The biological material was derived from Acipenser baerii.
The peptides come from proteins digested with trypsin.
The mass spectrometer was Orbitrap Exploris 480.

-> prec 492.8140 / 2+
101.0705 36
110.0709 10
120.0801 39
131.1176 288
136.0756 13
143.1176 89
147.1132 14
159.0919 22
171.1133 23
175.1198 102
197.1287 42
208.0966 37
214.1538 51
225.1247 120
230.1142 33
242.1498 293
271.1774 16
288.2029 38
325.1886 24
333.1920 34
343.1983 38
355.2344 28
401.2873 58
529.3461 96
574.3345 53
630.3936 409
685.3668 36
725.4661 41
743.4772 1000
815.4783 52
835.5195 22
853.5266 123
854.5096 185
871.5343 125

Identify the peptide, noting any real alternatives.
LQLTQLLR - secure, 99%

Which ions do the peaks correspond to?
- 101.0705: imm. Q
- 175.1198: y1
- 214.1538: a2
- 225.1247: b2-NH3
- 230.1142: internal TQ
- 242.1498: b2
- 271.1774: y2-NH3
- 288.2029: y2
- 325.1886: internal QLT-H2O
- 343.1983: internal QLT
- 355.2344: b3
- 401.2873: y3
- 529.3461: y4
- 630.3936: y5
- 725.4661: y6-H2O
- 743.4772: y6
- 853.5266: y7-H2O
- 854.5096: y7-NH3
- 871.5343: y7

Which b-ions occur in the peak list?
b2 and b3.

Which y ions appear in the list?
y1, y2, y3, y4, y5, y6 and y7.

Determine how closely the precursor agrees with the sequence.
The calculated m/z equals 492.8137; accordingly, the error equals +0.7 ppm.